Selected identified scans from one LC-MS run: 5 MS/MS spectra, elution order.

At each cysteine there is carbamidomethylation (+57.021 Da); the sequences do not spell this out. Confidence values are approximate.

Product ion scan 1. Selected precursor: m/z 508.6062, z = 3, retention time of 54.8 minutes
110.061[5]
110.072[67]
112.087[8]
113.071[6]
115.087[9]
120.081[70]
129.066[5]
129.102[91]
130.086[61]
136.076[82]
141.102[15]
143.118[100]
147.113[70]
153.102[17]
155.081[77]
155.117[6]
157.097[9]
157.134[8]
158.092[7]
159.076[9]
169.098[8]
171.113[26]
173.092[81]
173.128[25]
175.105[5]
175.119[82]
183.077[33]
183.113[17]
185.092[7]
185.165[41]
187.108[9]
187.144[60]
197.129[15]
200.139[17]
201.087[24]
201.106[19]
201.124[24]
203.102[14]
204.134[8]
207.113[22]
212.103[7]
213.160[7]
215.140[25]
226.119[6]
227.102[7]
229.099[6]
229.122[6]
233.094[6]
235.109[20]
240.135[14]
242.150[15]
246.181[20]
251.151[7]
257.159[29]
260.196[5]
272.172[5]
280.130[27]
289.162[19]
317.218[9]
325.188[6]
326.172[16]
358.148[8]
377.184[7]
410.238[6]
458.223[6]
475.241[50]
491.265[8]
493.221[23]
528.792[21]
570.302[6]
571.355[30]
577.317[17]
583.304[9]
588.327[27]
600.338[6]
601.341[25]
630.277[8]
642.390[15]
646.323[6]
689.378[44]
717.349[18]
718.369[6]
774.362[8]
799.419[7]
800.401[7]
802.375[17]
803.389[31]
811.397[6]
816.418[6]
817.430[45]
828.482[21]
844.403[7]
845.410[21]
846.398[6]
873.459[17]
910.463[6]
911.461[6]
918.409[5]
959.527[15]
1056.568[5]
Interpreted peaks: 129.102 -> y1-H2O+; 130.086 -> y1-NH3+; 143.118 -> a1+; 147.113 -> y1+; 171.113 -> b1+; 173.128 -> y3++; 246.181 -> y2+; 528.792 -> y9++; 577.317 -> y10++; 828.482 -> y7+; 959.527 -> y8+; 1056.568 -> y9+
Shortlist:
1. (ac)-KEAPPMEKPEVVK 90%

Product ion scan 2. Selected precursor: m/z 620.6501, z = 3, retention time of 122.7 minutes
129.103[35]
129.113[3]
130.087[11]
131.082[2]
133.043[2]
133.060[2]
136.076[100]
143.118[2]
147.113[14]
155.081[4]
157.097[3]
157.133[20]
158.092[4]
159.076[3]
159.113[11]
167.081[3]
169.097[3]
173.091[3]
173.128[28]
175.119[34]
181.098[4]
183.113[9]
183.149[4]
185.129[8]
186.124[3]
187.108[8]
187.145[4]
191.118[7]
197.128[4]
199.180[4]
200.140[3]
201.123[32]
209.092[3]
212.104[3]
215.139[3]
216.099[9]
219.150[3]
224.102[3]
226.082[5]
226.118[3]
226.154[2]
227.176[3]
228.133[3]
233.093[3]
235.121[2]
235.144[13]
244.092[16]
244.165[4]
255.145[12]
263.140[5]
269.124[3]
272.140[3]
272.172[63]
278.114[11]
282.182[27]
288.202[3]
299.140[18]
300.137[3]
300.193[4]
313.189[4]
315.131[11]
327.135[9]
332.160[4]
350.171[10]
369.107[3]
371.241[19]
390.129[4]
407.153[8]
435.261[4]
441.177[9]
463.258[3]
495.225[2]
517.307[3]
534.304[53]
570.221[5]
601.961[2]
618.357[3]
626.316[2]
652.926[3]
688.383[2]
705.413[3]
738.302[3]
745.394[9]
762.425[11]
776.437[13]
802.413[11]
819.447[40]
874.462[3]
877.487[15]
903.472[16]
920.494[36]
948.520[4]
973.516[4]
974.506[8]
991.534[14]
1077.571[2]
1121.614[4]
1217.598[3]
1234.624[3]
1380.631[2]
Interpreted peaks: 129.113 -> immonium R; 131.082 -> int TG-CO; 136.076 -> immonium Y; 155.081 -> int AT-H2O; 158.092 -> y1-NH3+; 159.076 -> int TG; 159.113 -> int SV-CO; 169.097 -> int SV-H2O; 173.091 -> int AT; 173.128 -> a2+; 175.119 -> y1+; 183.113 -> b2-H2O+; 186.124 -> y3++; 187.108 -> int SV; 197.128 -> int VP; 201.123 -> b2+; 216.099 -> int TGG; 226.082 -> int NE-H2O; 235.144 -> int VY-CO; 244.092 -> int NE; 255.145 -> y2-NH3+; 263.140 -> int VY; 272.172 -> y2+; 278.114 -> int YN; 282.182 -> b3-H2O+; 299.140 -> int YY-CO; 300.193 -> b3+; 315.131 -> int NEA; 327.135 -> int YY; 332.160 -> int SVY-H2O; 350.171 -> int SVY; 371.241 -> y3+; 435.261 -> a4+; 441.177 -> int YYN; 463.258 -> b4+; 534.304 -> y4+; 570.221 -> int YYNE; 626.316 -> b5+; 688.383 -> y5-NH3+; 705.413 -> y5+; 745.394 -> y6-NH3+; 762.425 -> y6+; 802.413 -> y7-NH3+; 819.447 -> y7+; 903.472 -> y8-NH3+; 920.494 -> y8+; 973.516 -> y9-H2O+; 974.506 -> y9-NH3+; 991.534 -> y9+; 1217.598 -> y11-NH3+; 1234.624 -> y11+
Shortlist:
1. ISVYYNEATGGK(carb)YVPR 99%

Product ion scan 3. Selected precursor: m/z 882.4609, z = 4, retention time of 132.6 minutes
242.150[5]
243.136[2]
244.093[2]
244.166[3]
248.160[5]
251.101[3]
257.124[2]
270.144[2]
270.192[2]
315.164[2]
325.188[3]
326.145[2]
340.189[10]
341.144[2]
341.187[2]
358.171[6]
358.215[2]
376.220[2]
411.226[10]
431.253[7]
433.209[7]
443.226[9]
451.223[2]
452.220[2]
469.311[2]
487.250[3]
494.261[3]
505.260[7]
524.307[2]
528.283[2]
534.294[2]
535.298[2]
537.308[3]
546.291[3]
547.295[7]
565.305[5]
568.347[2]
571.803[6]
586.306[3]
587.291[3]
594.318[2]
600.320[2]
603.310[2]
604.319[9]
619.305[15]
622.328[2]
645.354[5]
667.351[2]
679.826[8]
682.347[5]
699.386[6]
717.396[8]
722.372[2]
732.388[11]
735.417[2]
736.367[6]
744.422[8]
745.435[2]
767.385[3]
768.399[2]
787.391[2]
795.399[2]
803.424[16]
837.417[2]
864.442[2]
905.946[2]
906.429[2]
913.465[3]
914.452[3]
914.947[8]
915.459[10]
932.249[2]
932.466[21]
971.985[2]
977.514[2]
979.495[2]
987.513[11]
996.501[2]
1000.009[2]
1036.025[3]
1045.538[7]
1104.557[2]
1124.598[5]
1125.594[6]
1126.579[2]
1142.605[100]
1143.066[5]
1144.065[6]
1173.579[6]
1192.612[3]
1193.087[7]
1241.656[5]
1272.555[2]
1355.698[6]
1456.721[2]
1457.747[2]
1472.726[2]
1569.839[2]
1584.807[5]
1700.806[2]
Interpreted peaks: 242.150 -> int QI; 244.093 -> int QD; 248.160 -> y2+; 257.124 -> int QQ; 270.192 -> b2+; 315.164 -> int TNV; 358.171 -> int TQQ; 358.215 -> y3-H2O+; 376.220 -> y3+; 411.226 -> int PLEA; 487.250 -> y4-H2O+; 494.261 -> b8++; 505.260 -> y4+; 524.307 -> int PLEAI; 571.803 -> y10++; 587.291 -> b10++; 619.305 -> y5+; 645.354 -> b5+; 679.826 -> b13++; 732.388 -> y6+; 736.367 -> b14++; 744.422 -> b6+; 795.399 -> b23+++; 803.424 -> y7+; 905.946 -> b17-H2O++; 906.429 -> b17-NH3++; 914.452 -> y8-H2O+; 914.947 -> b17++; 915.459 -> y8-NH3+; 932.466 -> y8+; 977.514 -> y18++; 987.513 -> b8+; 1000.009 -> b19++; 1045.538 -> y9+; 1104.557 -> y21-NH3++; 1124.598 -> y10-H2O+; 1125.594 -> y10-NH3+; 1142.605 -> y10+; 1143.066 -> b22++; 1173.579 -> b10+; 1192.612 -> b23++; 1241.656 -> y11+; 1355.698 -> y12+; 1584.807 -> y15+
Shortlist:
1. LRHTHVQDGEAGGITQQIGATNVPLEAINEQTK as its M+1 isotope 90%

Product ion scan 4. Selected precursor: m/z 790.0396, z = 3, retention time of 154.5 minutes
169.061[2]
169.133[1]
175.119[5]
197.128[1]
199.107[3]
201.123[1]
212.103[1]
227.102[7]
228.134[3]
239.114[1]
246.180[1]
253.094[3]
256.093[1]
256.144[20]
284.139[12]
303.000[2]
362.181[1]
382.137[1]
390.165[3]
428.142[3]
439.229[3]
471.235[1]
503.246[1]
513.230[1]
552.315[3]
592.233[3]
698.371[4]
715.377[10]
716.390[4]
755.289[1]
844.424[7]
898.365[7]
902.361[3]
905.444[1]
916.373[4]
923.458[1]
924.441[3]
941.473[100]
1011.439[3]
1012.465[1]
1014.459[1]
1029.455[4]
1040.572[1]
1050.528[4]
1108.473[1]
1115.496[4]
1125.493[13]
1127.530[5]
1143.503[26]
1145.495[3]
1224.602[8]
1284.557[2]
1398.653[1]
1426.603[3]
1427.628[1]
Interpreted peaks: 169.061 -> b2-H2O+; 175.119 -> y1+; 199.107 -> int PE-CO; 212.103 -> int NP; 227.102 -> int PE; 228.134 -> int LN; 256.093 -> b3-H2O+; 256.144 -> int PW-CO; 284.139 -> int PW; 390.165 -> int PEY; 428.142 -> b5-H2O+; 439.229 -> y3+; 471.235 -> y7++; 503.246 -> int PEYI; 552.315 -> y4+; 715.377 -> y5+; 844.424 -> y6+; 898.365 -> b10-H2O+; 916.373 -> b10+; 923.458 -> y7-H2O+; 924.441 -> y7-NH3+; 941.473 -> y7+; 1011.439 -> b11-H2O+; 1029.455 -> b11+; 1125.493 -> b12-H2O+; 1143.503 -> b12+; 1224.602 -> y9+
Shortlist:
1. EGSGDGGRAELNPWPEYIYTR as its M+1 isotope 90%

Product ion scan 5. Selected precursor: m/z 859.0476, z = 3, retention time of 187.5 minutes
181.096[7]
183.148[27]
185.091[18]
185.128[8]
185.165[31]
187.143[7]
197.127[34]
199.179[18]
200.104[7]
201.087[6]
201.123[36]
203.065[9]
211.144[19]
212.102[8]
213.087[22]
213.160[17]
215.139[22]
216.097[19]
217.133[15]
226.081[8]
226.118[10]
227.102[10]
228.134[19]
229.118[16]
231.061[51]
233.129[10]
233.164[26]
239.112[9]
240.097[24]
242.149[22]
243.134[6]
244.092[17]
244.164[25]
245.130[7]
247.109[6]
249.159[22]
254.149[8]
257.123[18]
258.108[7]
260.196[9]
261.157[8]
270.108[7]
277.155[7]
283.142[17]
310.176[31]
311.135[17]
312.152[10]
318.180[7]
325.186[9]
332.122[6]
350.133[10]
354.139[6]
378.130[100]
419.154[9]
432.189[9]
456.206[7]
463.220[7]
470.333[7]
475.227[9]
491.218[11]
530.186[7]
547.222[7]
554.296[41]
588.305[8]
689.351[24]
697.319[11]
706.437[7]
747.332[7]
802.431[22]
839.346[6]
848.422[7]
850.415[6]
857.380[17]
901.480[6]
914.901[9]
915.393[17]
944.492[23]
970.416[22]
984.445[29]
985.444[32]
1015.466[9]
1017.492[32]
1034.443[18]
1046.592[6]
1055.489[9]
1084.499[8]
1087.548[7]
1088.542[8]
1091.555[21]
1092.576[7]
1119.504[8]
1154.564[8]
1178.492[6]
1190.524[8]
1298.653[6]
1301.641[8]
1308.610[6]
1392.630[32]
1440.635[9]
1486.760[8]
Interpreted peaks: 203.065 -> a2+; 231.061 -> b2+; 310.176 -> y2+; 350.133 -> a3+; 378.130 -> b3+; 463.220 -> a4+; 491.218 -> b4+; 554.296 -> y4+; 747.332 -> b6+; 839.346 -> int PYDRFC; 857.380 -> y13++; 914.901 -> y14++; 970.416 -> y15-NH3++; 1017.492 -> y7+; 1034.443 -> y16-NH3++; 1392.630 -> y10+
Shortlist:
1. DDFLQQN(deam)GYTPYDRFCPFYK 90%

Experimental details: Taxon: Homo sapiens. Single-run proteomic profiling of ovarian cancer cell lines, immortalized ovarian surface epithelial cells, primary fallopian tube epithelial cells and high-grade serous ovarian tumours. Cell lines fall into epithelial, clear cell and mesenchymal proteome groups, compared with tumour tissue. Sample details: material: cell line; strain: COV318. The proteins were cleaved with trypsin. Fragmentation: HCD.